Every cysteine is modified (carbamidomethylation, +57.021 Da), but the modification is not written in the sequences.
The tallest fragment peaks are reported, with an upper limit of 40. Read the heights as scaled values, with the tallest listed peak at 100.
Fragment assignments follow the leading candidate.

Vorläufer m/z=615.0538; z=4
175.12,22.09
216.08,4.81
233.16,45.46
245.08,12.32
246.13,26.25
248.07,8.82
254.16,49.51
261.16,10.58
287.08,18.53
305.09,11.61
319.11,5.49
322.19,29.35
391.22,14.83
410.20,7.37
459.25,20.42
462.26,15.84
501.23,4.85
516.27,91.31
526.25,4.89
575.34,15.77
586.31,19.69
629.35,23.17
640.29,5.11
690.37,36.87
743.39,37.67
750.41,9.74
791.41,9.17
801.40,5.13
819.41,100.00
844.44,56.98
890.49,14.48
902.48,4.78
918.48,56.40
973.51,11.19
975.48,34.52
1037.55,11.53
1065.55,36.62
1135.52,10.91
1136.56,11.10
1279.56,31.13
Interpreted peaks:
y1: 175.12
y2: 322.19
y3: 459.25
y4: 516.27
y5: 629.35
y6: 743.39
y7: 844.44
y8: 975.48
y9: 1135.52
y11: 1279.56
y11++: 640.29
b2: 254.16
b3: 391.22
b4: 462.26
b5: 575.34
b6: 690.37
b7: 819.41
b7++: 410.20
b8: 918.48
b9: 1065.55
b7-H2O: 801.40
a7: 791.41
a8: 890.49
a9: 1037.55
internal-FI-CO: 233.16
internal-DE: 245.08
internal-SC: 248.07
internal-FI: 261.16
internal-GSC-H2O: 287.08
internal-GSC: 305.09
Proposed sequence: RPHAIDEVFIGSCMTNIGHFR (confidence 0.99)
Modified residues: only the fixed ones
Molecular formula: C107H165N33O30S2
Precursor error: +0.8 ppm
Matched intensity: 89%
Bond coverage: 18 of 20
Protein's organism: Helicobacter pylori

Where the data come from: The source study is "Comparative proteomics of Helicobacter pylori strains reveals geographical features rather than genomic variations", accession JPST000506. Sample details: organism: Helicobacter pylori. Digestion enzyme: trypsin.